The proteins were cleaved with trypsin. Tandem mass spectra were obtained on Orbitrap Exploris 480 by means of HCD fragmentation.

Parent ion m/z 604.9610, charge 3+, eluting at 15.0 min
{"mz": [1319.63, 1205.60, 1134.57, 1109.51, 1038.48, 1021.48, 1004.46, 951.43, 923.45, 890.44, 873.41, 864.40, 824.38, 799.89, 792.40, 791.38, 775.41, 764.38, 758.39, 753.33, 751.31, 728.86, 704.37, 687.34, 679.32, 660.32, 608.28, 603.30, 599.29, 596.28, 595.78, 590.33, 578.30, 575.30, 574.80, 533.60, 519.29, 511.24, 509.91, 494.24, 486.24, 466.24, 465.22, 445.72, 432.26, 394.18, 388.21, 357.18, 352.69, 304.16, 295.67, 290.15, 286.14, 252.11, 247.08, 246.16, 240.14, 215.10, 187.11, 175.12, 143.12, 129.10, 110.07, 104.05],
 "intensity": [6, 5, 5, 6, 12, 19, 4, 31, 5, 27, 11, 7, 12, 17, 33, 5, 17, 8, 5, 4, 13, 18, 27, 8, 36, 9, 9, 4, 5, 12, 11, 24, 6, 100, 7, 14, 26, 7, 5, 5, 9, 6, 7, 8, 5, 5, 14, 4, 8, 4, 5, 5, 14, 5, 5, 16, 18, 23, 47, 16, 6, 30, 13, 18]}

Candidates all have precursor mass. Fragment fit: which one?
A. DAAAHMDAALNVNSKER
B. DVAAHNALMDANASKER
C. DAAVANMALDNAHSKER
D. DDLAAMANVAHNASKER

DVAAHNALMDANASKER, choice B.

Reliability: confident, 99%
Fragment ions: 104.05 Imm-M, 110.07 Imm-H, 175.12 y1, 187.11 a2, 215.10 b2, 247.08 MD internal, 252.11 HN internal, 286.14 b3, 295.67 y5++, 304.16 y2, 352.69 y6++, 357.18 b4, 388.21 y7++, 394.18 AAHN internal, 432.26 y3, 445.72 y8++, 466.24 a5, 494.24 b5, 511.24 y9++, 519.29 y4, 533.60 y15+++, 590.33 y5, 599.29 precursor-NH3+++, 603.30 y11++, 608.28 b6, 660.32 y12++, 679.32 b7, 687.34 y6-NH3, 704.37 y6, 728.86 y13++, 758.39 y7-NH3, 764.38 y14++, 775.41 y7, 791.38 y15-NH3++, 792.40 b8, 799.89 y15++, 873.41 y8-NH3, 890.44 y8, 923.45 b9, 1004.46 y9-NH3, 1021.48 y9, 1038.48 b10, 1109.51 b11, 1134.57 y10, 1205.60 y11, 1319.63 y12